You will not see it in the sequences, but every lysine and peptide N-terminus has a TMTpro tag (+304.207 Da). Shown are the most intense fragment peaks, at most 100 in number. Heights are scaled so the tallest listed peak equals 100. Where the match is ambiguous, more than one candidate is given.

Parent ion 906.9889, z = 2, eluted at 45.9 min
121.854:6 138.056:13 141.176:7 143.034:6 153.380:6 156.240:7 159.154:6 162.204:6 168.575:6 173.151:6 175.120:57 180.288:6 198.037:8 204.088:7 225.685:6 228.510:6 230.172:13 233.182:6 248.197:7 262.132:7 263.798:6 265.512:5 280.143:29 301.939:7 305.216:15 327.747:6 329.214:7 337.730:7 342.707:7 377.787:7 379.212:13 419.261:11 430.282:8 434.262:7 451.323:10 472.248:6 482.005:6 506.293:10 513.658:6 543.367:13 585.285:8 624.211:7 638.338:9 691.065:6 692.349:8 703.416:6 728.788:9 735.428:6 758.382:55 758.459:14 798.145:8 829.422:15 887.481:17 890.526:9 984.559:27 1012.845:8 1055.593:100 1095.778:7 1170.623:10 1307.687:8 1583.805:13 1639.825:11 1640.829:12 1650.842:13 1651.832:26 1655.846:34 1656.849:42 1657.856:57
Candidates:
* GGSHDAPENTLAAIR, near certain, 99%
Modifications: only the fixed ones
Elemental formula: C70[13C]7H126N22[15N]2O26
Theoretical neutral mass: 1811.9451 Da
Error: +10.0 ppm
Backbone bonds with an ion: 10 of 14
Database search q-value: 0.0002
Source protein: Glycerophosphodiester phosphodiesterase 1 (Gde1, Q9JL56)
Residues: 72-86
Taxon: Mus musculus
Neutral mass: 1811.963 Da
Residues whose order the peaks leave open: G1-G2, P7-E8, A12-I14
Peaks accounted for:
  175.120 y1+
  305.216 whole tag
  419.261 b2+
  430.282 y4+
  506.293 b3+
  543.367 y5+
  585.285 b9++
  692.349 b11++
  758.382 b5+
  758.459 y7+
  829.422 b6+
  984.559 y9+
  1055.593 y10+
  1170.623 y11+
  1307.687 y12+

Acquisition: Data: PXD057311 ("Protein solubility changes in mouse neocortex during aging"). This one is from Mus musculus. Experimental condition: run type: fraction series; material: neocortex; fraction: basic pH fraction 42. Peptides were produced with trypsin as the protease. For these measurements the instrument was Orbitrap Exploris 480 and fragmentation was done by HCD.